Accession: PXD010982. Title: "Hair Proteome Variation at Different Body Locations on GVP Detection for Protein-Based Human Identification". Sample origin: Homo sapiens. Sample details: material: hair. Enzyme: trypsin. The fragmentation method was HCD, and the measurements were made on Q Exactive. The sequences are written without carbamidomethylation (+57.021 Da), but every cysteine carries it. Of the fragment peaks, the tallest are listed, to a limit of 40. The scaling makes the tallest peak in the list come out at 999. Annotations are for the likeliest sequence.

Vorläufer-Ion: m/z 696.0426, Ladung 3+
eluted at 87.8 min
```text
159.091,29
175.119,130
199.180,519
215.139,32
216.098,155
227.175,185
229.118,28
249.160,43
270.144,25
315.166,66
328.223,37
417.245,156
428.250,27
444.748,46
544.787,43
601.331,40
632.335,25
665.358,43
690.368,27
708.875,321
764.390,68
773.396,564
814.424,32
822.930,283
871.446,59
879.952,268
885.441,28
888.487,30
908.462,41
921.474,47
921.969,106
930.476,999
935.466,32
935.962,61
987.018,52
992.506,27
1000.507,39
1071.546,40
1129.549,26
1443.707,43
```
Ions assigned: y1 +R (175.12), y3 +LE (417.25), y7 (888.49), y7^2 (444.75), y9^2 +AE (544.79), y10^2 +L (601.33), y11^2 +Q (665.36), y12^2 +S (708.88), y13^2 +E (773.40), y14^2 +V (822.93), y15^2 +N (879.95), y16^2 +T (930.48), y17^2 +I (987.02), b2 +LI (227.18), b3 +T (328.22), y8-NH3 (1000.51), y9-NH3 (1071.55), y13-H2O^2 (764.39), y14-NH3^2 (814.42), y16-H2O^2 (921.47), y16-NH3^2 (921.97), a2 (199.18), p-NH3^3 (690.37), IT internal (215.14), TN internal (216.10), VE internal (229.12), TNV internal (315.17), ITNV internal (428.25)
Interpretation: LITNVESQLAEIRSDLER
Confidence in the match: 99%
Not ruled out: none close
Theoretical neutral mass: 2085.1066 Da | Precursor error: -0.3 ppm | Backbone bonds with an ion: 12 of 17 | Neutral mass: 2085.106 Da